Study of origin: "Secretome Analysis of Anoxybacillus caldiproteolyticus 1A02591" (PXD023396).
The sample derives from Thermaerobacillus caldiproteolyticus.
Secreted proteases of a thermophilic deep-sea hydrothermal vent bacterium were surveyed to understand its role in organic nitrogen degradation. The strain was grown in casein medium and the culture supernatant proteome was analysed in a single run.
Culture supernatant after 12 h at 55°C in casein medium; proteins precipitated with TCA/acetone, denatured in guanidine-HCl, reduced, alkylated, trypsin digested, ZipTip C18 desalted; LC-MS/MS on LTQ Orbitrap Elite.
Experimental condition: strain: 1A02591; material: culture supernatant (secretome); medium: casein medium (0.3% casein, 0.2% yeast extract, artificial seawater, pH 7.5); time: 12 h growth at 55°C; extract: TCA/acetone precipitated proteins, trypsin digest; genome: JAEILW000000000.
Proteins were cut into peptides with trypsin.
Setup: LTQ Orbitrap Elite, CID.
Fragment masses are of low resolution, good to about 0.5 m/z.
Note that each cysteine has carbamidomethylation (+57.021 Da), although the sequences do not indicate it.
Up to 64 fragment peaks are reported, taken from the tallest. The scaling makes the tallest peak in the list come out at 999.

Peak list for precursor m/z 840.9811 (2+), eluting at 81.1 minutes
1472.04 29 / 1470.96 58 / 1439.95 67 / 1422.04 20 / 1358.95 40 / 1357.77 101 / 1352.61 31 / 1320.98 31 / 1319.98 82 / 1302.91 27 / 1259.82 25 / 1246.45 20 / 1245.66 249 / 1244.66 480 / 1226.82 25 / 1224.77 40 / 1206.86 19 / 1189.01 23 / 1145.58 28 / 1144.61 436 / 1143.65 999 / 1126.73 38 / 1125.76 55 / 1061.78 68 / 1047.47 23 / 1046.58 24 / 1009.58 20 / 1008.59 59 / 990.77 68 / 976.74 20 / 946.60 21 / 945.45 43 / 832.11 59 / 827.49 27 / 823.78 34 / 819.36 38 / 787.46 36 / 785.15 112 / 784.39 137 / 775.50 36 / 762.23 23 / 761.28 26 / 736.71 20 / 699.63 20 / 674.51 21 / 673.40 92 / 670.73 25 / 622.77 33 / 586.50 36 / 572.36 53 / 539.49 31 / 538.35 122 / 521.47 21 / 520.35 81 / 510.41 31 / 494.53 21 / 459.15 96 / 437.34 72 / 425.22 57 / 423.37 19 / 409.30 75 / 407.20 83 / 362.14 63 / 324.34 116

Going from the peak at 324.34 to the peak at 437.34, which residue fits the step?
The gap amounts to 113.00; the matching residue is leucine or isoleucine (L/I) at residue mass 113.08.

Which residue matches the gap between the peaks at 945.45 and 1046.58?
Delta = 101.13; match: threonine (T) (residue mass 101.05).

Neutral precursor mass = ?
Applying (m/z − 1.00728) × 2 yields 1679.948 Da.

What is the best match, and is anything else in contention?
IPLITPTGTNPTITNK
Confidence: 0.99

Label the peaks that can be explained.
362.14 y3; 673.40 y6; 787.46 y7; 945.45 y9; 1046.58 y10; 1143.65 y11; 572.36 y11^2; 1244.66 y12; 1357.77 y13; 1470.96 y14; 784.39 y15^2; 324.34 b3; 437.34 b4; 538.35 b5; 1008.59 b10; 1319.98 b13; 520.35 b5-18; 775.50 b8-18; 409.30 a4; 510.41 a5; 832.11 prec-18^2; 521.47 b5-18 isotope; 539.49 b5 isotope; 674.51 y6 isotope; 946.60 y9 isotope; 1009.58 b10 isotope; 1144.61 y11 isotope; 1245.66 y12 isotope; 1320.98 b13 isotope; 1358.95 y13 isotope; 1472.04 y14 isotope

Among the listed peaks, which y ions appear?
y3, y6, y7, y9, y10, y11, y12, y13, y14 and y15.

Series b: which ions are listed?
b3, b4, b5, b10 and b13.

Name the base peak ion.
The peak at m/z 1143.65 belongs to y11, i.e. the last 11 residues (PTGTNPTITNK), charge 1+.